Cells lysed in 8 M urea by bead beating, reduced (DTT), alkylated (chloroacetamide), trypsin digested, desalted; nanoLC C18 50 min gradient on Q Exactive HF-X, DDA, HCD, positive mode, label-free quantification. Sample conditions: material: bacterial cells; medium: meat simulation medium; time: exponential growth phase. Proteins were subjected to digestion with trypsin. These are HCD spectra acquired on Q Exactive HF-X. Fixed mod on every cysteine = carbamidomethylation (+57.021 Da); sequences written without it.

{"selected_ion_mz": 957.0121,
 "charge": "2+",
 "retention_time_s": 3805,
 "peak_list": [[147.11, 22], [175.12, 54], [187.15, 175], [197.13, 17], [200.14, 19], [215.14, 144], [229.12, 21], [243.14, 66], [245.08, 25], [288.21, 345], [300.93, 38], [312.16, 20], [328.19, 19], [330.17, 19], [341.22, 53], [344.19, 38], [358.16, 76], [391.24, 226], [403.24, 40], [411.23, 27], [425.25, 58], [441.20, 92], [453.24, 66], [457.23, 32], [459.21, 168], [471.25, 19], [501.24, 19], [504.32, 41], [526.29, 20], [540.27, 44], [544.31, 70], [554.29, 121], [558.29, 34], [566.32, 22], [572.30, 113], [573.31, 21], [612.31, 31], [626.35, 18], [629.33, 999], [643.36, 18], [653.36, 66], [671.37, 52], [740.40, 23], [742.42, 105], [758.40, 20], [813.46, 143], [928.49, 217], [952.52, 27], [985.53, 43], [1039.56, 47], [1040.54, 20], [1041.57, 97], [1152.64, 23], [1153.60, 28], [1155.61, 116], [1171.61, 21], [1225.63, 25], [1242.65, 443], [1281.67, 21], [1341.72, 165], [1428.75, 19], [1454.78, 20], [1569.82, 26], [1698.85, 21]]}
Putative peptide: TIEDLVSNLDAIPEDIR - 99%
Mods: none | Elemental formula: C82H137N21O31 | Cleavages seen: 14 of 16 | Order not shown by the fragments: T1-I2, P13-E14
Interpreted peaks:
175.12 → y1
187.15 → a2
197.13 → b2-18
215.14 → b2
229.12 → int(DL)
243.14 → int(IE)
245.08 → int(ED)
288.21 → y2
328.19 → int(DLV)
344.19 → b3
358.16 → int(IED)
403.24 → y3
411.23 → int(AIPE)
441.20 → b4-18
459.21 → b4
471.25 → int(IEDL)
544.31 → a5
554.29 → b5-18
572.30 → b5
612.31 → y5-17
629.33 → y5
653.36 → b6-18
671.37 → b6
742.42 → y6
758.40 → b7
813.46 → y7
928.49 → y8
985.53 → b9
1041.57 → y9
1155.61 → y10
1171.61 → b11
1225.63 → y11-17
1242.65 → y11
1341.72 → y12
1569.82 → y14